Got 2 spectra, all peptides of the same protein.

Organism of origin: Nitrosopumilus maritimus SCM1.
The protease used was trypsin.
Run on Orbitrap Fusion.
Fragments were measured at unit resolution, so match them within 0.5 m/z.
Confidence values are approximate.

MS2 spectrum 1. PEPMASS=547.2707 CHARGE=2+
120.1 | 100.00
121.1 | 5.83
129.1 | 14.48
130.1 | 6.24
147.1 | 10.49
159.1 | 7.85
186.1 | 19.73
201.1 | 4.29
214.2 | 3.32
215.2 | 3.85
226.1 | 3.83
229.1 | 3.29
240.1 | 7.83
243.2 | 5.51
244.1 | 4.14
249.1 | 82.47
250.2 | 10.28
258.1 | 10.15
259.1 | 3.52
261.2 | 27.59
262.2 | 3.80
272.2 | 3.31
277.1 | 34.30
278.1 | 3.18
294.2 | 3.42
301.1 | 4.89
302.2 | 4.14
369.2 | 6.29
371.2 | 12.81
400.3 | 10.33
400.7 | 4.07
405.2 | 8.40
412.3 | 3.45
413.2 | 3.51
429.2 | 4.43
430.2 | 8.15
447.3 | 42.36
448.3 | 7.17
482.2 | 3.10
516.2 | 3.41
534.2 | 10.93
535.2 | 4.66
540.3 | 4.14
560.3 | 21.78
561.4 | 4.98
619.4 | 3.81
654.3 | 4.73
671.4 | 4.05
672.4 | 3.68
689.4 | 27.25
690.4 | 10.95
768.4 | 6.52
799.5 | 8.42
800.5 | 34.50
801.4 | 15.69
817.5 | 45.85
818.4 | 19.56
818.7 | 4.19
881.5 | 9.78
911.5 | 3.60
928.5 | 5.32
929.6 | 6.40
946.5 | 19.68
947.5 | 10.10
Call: FEQEIWNK, 99%
Labelled peaks: 249.1 a2, 817.5 y6, 447.3 y3, 800.5 y6-NH3, 277.1 b2, 261.2 y2, 689.4 y5, 560.3 y4, 946.5 y7, 818.4 y6 isotope, 801.4 y6-NH3 isotope, 129.1 y1-H2O, 690.4 y5 isotope, 534.2 b4, 147.1 y1, 400.3 y6-H2O++, 947.5 b7, 799.5 y6-H2O, 405.2 b3, 430.2 y3-NH3, 159.1 imm W, 448.3 y3 isotope, 243.2 y2-H2O, 928.5 y7-H2O, 561.4 y4 isotope, 535.2 b4 isotope, 429.2 y3-H2O, 671.4 y5-H2O, 619.4 a5, 516.2 b4-H2O

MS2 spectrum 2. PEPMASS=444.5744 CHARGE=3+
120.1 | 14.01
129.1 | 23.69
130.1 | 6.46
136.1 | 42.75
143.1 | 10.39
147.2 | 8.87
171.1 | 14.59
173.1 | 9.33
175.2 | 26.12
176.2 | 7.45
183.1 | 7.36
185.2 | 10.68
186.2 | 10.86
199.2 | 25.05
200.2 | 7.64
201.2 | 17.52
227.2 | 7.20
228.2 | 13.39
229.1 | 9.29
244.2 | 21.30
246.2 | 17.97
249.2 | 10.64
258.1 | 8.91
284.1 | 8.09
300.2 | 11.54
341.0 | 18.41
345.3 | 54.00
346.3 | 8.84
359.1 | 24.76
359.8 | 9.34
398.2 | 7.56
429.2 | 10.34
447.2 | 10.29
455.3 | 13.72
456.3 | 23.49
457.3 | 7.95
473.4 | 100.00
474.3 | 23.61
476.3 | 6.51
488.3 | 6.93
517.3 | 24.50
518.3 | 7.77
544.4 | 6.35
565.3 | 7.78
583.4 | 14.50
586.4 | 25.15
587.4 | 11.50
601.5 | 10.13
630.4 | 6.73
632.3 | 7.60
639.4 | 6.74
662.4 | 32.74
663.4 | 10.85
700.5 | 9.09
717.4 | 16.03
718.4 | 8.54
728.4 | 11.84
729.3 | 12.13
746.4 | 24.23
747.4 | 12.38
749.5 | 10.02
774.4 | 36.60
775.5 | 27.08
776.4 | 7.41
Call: GKNPGEYIQVAR, 99%
Labelled peaks: 473.4 y4, 345.3 y3, 136.1 imm Y, 175.2 y1, 586.4 y5, 199.2 b4++, 746.4 b7, 474.3 y4 isotope, 456.3 y4-NH3, 246.2 y2, 583.4 b6, 455.3 y4-H2O, 747.4 b7 isotope, 728.4 b7-H2O, 300.2 b3, 587.4 y5 isotope, 186.2 b2, 749.5 y6, 173.1 y3++, 457.3 y4-NH3 isotope

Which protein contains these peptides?
Pyridoxal-5'-phosphate-dependent protein beta subunit (Nmar_1517, A9A4V9).

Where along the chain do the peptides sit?
FEQEIWNK (15-22), GKNPGEYIQVAR (502-513).

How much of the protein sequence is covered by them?
They cover 20 of 514 residues (4%).